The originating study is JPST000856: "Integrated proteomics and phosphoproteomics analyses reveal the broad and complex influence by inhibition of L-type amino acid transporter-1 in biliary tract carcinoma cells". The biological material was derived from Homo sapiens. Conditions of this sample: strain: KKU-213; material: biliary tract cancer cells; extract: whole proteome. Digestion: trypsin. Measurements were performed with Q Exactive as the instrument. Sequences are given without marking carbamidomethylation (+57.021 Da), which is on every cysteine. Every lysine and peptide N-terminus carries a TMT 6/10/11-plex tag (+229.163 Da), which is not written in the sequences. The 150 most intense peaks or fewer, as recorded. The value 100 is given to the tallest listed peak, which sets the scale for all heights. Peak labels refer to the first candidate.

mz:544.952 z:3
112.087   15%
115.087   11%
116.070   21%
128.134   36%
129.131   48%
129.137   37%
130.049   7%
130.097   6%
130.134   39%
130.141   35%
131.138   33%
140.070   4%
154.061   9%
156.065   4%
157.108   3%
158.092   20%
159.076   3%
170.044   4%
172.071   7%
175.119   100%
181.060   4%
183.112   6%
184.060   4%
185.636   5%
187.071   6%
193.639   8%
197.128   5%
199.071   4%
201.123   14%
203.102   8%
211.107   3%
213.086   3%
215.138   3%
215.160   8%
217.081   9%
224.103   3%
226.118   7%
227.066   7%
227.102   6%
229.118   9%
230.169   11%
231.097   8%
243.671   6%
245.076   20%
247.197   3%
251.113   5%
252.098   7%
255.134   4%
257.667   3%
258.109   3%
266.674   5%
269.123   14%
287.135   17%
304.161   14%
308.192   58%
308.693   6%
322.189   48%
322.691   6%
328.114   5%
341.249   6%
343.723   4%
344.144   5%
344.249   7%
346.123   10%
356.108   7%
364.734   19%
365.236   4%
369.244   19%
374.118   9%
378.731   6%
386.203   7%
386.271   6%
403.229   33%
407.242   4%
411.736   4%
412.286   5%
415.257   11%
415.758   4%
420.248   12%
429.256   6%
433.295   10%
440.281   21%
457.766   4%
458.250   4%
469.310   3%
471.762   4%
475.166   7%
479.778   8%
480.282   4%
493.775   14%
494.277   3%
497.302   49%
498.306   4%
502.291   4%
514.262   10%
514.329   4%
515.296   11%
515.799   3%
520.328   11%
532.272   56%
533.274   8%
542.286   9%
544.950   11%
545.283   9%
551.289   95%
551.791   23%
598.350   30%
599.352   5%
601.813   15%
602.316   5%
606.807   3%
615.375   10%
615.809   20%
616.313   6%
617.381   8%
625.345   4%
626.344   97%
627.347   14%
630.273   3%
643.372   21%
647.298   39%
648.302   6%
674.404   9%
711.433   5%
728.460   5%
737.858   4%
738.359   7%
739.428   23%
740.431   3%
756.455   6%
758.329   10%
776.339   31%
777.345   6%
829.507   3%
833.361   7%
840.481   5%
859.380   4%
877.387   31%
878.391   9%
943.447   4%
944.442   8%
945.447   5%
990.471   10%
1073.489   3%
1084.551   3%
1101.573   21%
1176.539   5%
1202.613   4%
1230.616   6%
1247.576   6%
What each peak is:
| m/z | ion |
|---|---|
| 175.119 | y1 |
| 304.161 | y2 |
| 403.229 | y3 |
| 532.272 | y4 |
| 647.298 | y5 |
| 776.339 | y6 |
| 877.387 | y7 |
| 990.471 | y8 |
| 1176.539 | y10 |
| 1247.576 | y11 |
| 386.271 | b1 |
| 193.639 | b1++ |
| 514.329 | b3 |
| 257.667 | b3++ |
| 643.372 | b4 |
| 322.189 | b4++ |
| 756.455 | b5 |
| 378.731 | b5++ |
| 429.256 | b6++ |
| 493.775 | b7++ |
| 1101.573 | b8 |
| 551.289 | b8++ |
| 1230.616 | b9 |
| 615.809 | b9++ |
| 157.108 | y1-H2O |
| 158.092 | y1-NH3 |
| 287.135 | y2-NH3 |
| 386.203 | y3-NH3 |
| 514.262 | y4-H2O |
| 630.273 | y5-NH3 |
| 758.329 | y6-H2O |
| 859.380 | y7-H2O |
| 440.281 | b2-NH3 |
| 497.302 | b3-NH3 |
| 626.344 | b4-NH3 |
| 739.428 | b5-NH3 |
| 840.481 | b6-NH3 |
| 420.248 | b6-H2O++ |
| 1084.551 | b8-NH3 |
| 542.286 | b8-H2O++ |
| 606.807 | b9-H2O++ |
| 615.375 | a4 |
| 728.460 | a5 |
| 1202.613 | a9 |
| 544.950 | prec+++ |
| 159.076 | GE-CO internal |
| 187.071 | GE internal |
| 197.128 | LT-H2O internal |
| 201.123 | EV-CO internal |
| 203.102 | TE-CO internal |
| 211.107 | EV-H2O internal |
| 213.086 | TE-H2O internal |
| 215.138 | LT internal |
| 217.081 | ED-CO internal |
| 227.066 | ED-H2O internal |
| 229.118 | EV internal |
| 231.097 | TE internal |
| 245.076 | ED internal |
| 258.109 | AGE internal |
| 328.114 | TED-H2O internal |
| 344.144 | DEV internal |
| 346.123 | TED internal |
| 356.108 | EDE-H2O internal |
| 374.118 | EDE internal |
| 475.166 | TEDE internal |
| 112.087 | imm R-NH3 |
| 230.169 | cleaved tag |
| 128.134 | reporter ion |
| 129.131 | reporter ion |
| 129.137 | reporter ion |
| 130.134 | reporter ion |
| 130.141 | reporter ion |
| 131.138 | reporter ion |
| 322.691 | b4++ isotope |
| 494.277 | b7++ isotope |
| 498.306 | b3-NH3 isotope |
| 533.274 | y4 isotope |
| 545.283 | prec+++ isotope |
| 551.791 | b8++ isotope |
| 616.313 | b9++ isotope |
| 627.347 | b4-NH3 isotope |
| 648.302 | y5 isotope |
| 740.431 | b5-NH3 isotope |
| 777.345 | y6 isotope |
| 878.391 | y7 isotope |
Hits:
1) RAGELTEDEVER (99%)
Modified residues: only the fixed ones; Share of listed intensity explained: 74%; Species: Homo sapiens; Measured neutral mass: 1631.834 Da